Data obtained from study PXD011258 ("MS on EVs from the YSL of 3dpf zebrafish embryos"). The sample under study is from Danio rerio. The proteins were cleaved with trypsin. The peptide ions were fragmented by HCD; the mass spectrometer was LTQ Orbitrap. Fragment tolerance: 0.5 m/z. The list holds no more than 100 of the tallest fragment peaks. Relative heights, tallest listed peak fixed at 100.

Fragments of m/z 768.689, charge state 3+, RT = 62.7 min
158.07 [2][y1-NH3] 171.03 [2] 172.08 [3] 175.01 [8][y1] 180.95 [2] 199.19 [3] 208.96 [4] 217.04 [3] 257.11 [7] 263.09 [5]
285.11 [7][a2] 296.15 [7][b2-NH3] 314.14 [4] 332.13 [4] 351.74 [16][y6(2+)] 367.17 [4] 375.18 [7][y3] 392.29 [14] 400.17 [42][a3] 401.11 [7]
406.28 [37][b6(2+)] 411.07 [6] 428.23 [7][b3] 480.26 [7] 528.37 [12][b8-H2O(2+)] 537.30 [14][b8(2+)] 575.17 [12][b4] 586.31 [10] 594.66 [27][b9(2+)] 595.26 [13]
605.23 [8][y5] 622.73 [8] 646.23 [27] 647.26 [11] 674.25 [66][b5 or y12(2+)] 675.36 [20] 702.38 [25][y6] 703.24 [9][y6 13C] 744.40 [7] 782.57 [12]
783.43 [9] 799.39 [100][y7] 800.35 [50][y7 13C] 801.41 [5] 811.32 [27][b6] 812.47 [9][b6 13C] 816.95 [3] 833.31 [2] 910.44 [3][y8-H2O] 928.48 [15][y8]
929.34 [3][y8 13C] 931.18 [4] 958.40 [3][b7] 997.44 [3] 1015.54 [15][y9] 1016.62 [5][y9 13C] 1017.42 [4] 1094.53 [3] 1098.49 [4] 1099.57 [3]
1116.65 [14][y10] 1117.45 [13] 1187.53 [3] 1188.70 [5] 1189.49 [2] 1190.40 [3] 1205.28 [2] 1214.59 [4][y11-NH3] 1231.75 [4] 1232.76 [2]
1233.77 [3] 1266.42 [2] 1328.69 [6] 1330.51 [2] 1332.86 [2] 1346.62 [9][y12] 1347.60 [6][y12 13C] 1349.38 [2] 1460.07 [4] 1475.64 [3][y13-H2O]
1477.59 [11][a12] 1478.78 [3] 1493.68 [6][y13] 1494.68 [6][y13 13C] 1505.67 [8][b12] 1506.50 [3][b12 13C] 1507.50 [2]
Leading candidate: [Acetyl]-NRDFVHFDDTSEPPTETVR
Confidence in the match: 85%
Other candidates: -
Elemental formula: C99H146N28O36; Explained intensity: 68%; Bond coverage: 13 of 18; Protein: Alpha-2-macroglobulin (A2M, Q7SIH1); Observed mass: 2303.045 Da